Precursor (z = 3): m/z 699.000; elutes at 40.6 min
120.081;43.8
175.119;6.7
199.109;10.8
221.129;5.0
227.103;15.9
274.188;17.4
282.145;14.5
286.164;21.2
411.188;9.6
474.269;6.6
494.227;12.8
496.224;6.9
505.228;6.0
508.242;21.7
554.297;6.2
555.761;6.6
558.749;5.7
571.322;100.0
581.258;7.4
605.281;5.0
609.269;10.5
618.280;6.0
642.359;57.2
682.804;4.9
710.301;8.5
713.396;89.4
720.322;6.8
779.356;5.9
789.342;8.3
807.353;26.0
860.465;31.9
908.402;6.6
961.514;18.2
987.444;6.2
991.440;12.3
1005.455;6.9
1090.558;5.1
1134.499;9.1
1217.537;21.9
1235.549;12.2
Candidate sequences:
#1 PEPPSPDSPTETFAAPAEVR (90%)
Mods: none
Theoretical neutral mass: 2093.9906 Da
Explained intensity: 88%
Source protein: Spindlin interactor and repressor of chromatin-binding protein (SPINDOC, Q9BUA3)
Taxon: Homo sapiens
Stretches of unproven order: P1-E2, P3-S5, P6-D7, P9-T10, A17-E18
Identified fragments: {"571.32": "y5", "713.40": "y7", "642.36": "y6", "120.08": "imm. F", "860.47": "y8", "807.35": "b8", "1217.54": "b12-H2O", "508.24": "b5", "286.16": "y5++", "961.51": "y9", "274.19": "y2", "227.10": "b2", "282.15": "internal-PPS", "494.23": "internal-PPSPD", "1235.55": "b12", "199.11": "a2", "411.19": "internal-EPPS", "1134.50": "b11", "789.34": "b8-H2O", "581.26": "internal-PPSPDS", "1005.46": "b10", "720.32": "b7", "175.12": "y1", "474.27": "y4", "987.44": "b10-H2O", "554.30": "y5-NH3", "779.36": "a8", "1090.56": "y10"}

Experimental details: Species sampled: Homo sapiens. Note that fragmentation was by HCD.